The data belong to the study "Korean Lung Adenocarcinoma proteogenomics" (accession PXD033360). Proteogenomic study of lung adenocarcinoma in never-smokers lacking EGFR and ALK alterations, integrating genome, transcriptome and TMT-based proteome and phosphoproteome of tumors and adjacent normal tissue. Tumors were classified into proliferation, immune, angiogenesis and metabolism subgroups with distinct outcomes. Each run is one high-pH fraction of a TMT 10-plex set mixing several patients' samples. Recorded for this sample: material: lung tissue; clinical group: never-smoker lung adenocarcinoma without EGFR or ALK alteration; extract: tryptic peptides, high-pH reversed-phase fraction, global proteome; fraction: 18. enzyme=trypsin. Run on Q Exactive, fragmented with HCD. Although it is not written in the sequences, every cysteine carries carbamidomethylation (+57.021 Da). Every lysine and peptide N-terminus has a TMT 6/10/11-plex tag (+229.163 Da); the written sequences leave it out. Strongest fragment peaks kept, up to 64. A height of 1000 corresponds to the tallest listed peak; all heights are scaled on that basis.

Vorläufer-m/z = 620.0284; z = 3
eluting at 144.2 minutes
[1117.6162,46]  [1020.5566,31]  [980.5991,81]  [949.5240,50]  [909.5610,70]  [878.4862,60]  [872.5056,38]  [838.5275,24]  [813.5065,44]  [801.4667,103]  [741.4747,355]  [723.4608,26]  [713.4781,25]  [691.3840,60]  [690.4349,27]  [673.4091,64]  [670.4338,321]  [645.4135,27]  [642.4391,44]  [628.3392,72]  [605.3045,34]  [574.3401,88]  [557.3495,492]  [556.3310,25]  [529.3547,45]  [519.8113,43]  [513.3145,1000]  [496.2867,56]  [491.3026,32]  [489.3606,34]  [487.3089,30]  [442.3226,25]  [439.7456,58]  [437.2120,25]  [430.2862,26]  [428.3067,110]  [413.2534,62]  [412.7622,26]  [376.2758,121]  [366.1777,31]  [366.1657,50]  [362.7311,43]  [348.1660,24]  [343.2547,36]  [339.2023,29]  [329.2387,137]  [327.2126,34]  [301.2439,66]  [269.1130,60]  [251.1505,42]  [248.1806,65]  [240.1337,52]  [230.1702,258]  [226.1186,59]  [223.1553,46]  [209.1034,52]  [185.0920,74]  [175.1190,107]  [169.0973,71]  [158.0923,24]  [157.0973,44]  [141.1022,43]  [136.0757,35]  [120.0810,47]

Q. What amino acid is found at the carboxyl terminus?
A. The residue is arginine (R).

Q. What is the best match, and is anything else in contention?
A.
1) VVEIAPAAHLDPQLR: secure

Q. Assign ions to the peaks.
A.
141.10  internal-AP-CO
158.09  y1-NH3+
169.10  internal-AP
175.12  y1+
209.10  internal-AH
223.16  internal-HL-CO
226.12  internal-PQ
230.17  tag ion
240.13  internal-APA
251.15  internal-HL
301.24  a1+
329.24  b1+
339.20  internal-PQL
366.18  internal-HLD
428.31  b2+
437.21  internal-AHLD
439.75  y7++
496.29  y4-NH3+
513.31  y4+
529.35  a3+
557.35  b3+
605.30  internal-PAAHLD
628.34  y5+
642.44  a4+
670.43  b4+
713.48  a5+
723.46  b5-H2O+
741.47  b5+
838.53  b6+
878.49  y7+
909.56  b7+
949.52  y8+
980.60  b8+
1020.56  y9+
1117.62  y10+

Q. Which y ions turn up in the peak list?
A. y1, y4, y5, y7, y8, y9 and y10.

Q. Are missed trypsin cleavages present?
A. None were missed.

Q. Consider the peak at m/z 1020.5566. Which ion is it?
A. The identity of the m/z 1020.5566 peak is y9+: the last 9 residues (AAHLDPQLR), charge 1+.